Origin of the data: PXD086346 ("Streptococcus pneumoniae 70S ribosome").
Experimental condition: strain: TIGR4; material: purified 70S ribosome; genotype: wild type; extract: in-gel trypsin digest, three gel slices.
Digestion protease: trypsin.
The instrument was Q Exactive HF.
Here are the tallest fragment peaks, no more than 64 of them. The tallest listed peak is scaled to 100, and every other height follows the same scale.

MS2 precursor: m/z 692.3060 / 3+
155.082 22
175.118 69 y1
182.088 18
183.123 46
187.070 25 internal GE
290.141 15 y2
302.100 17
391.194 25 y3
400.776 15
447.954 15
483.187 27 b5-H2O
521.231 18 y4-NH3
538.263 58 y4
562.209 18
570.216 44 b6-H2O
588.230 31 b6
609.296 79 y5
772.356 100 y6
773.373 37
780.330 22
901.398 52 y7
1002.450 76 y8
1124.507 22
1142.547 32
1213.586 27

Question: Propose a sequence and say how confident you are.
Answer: QAGEDSPLAGM(+15.99)TEYAFTDR (0.99)

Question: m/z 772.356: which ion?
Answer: Assignment for m/z 772.356: y6, i.e. the last 6 residues (YAFTDR), charge 1+.

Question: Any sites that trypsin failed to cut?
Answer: It has none.